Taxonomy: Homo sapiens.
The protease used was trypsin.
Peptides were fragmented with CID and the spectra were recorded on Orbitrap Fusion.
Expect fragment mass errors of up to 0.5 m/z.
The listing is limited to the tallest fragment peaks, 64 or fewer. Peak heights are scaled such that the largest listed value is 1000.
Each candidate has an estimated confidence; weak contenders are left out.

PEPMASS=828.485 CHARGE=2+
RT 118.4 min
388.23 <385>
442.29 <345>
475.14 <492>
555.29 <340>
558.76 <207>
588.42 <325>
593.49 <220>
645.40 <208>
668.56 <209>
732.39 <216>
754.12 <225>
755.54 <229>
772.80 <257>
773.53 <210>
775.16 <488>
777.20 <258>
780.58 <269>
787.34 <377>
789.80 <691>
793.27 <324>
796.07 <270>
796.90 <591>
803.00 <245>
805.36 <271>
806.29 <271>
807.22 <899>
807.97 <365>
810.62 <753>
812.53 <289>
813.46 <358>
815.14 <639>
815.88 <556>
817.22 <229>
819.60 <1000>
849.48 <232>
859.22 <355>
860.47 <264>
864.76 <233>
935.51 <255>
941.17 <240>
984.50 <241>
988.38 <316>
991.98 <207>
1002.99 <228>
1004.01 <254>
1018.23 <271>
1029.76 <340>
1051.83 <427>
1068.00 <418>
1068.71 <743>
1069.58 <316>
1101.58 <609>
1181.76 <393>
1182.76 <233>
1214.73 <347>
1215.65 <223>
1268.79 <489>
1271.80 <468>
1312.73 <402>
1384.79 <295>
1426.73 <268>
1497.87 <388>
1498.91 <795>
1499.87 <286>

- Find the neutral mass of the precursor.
  Using (m/z − 1.00728) × 2, the mass is 1654.955 Da.

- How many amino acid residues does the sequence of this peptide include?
  Number of residues: 14.

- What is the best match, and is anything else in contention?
  [TMT6plex]-SASLGSQQLLGLPR, probability 99%

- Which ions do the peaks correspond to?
  y4 (442.29); y5 (555.29); y6 (668.56); y10 (1068.71); y11 (1181.76); y12 (1268.79); b2 (388.23); b4 (588.42); b5 (645.40); b6 (732.39); b9 (1101.58); b10 (1214.73); b11 (1271.80); b12 (1384.79); precursor-18^2 (819.60); y10+i (1069.58); y11+i (1182.76); b10+i (1215.65)